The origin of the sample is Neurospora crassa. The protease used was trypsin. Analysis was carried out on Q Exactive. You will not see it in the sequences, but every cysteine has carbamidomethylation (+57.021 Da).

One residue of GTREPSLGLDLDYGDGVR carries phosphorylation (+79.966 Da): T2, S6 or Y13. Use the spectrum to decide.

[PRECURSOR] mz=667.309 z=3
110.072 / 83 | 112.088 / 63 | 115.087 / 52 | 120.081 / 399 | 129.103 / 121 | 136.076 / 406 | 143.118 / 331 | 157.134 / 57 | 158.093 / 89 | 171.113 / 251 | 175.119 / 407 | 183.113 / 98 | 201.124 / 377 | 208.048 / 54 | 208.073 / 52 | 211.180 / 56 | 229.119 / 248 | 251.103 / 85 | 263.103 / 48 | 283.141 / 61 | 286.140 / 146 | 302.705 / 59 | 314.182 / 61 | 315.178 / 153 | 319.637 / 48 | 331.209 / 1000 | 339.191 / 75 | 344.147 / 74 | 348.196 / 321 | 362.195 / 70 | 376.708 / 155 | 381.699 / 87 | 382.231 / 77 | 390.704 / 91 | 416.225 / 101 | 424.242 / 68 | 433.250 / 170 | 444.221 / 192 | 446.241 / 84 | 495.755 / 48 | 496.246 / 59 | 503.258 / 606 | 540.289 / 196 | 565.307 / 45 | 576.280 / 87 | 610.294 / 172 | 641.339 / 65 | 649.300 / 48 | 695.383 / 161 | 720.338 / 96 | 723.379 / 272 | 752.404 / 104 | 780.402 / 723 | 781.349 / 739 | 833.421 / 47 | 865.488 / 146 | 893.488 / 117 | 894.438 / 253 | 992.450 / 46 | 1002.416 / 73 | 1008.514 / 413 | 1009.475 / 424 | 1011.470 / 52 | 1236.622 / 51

Placement on S6 fits b(3) at 315.178 and b(4) at 444.221; placement on T2 does not. On the basis of y(7) at 781.349 and y(8) at 894.438, the site that fits is S6, not Y13. The modified residue is S6: GTREPS(+79.97)LGLDLDYGDGVR.

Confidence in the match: near certain, 98%
Assigned peaks:
Imm-R-NH3	112.088
Imm-Y	136.076
internal-LG-CO	143.118
b(3)^2	158.093
internal-LG	171.113
y(1)	175.119
internal-LD-CO	201.124
internal-LD	229.119
internal-GLD	286.140
y(3)-NH3	314.182
b(3)	315.178
y(3)	331.209
internal-DLD	344.147
b(7)-H3PO4^2	362.195
b(8)-H3PO4^2	390.704
a(4)	416.225
b(4)	444.221
y(4)	446.241
y(5)	503.258
b(11)^2	610.294
y(6)-NH3	649.300
b(7)-H3PO4	723.379
b(8)-H3PO4	780.402
y(7)	781.349
b(9)-H3PO4	893.488
y(8)	894.438
b(10)-H3PO4	1008.514
b(12)-H3PO4	1236.622